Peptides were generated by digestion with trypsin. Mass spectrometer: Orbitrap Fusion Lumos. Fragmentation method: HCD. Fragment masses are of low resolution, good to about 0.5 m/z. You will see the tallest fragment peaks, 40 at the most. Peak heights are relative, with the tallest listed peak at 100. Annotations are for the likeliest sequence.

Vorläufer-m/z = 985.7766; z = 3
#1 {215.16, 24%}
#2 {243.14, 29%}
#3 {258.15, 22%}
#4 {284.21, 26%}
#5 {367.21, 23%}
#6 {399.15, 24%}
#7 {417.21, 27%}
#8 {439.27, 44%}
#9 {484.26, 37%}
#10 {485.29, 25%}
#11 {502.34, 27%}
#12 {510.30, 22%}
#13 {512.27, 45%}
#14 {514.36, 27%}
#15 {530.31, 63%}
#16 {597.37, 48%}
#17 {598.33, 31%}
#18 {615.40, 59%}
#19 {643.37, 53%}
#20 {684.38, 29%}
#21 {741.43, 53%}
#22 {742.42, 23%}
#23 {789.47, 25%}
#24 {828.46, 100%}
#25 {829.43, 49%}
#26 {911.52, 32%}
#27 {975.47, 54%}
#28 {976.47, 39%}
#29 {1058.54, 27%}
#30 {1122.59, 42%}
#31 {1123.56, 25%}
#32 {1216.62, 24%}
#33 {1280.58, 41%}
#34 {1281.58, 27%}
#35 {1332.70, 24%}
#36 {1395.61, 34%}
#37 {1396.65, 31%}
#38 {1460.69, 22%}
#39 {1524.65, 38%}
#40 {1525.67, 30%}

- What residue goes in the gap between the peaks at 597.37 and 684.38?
  Peak-to-peak difference 87.01; matches serine (S), residue mass 87.03.

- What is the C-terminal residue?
  K, that is, lysine.

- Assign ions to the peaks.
  439.27 -> y3+ +YEK; 510.30 -> y4+ +A; 597.37 -> y5+ +S; 684.38 -> y6+ +S; 741.43 -> y7+ +G; 828.46 -> y8+ +S; 975.47 -> y9+ +M[Oxidation]; 1122.59 -> y10+ +F; 1280.58 -> y12+ +GT; 1395.61 -> y13+ +D; 1524.65 -> y14+ +E; 243.14 -> b2+ +LE; 530.31 -> b5+ +GDD; 643.37 -> b6+ +I; 514.36 -> b10++; 1332.70 -> b13+ +FTG; 258.15 -> y2-H2O+; 512.27 -> b5-H2O+; 215.16 -> a2+; 502.34 -> a5+; 615.40 -> a6+; 742.42 -> y7+ M+1; 829.43 -> y8+ M+1; 976.47 -> y9+ M+1; 1123.56 -> y10+ M+1; 1281.58 -> y12+ M+1; 1396.65 -> y13+ M+1; 1525.67 -> y14+ M+1

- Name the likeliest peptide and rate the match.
  LEGDDIPVSTFTGVEDGTFM[Oxidation]SGSSAYEK, 0.99

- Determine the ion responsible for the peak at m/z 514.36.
  The peak at m/z 514.36 is the ion b10++, which here means the first 10 residues (LEGDDIPVST), charge 2+.

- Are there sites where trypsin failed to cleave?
  It has none.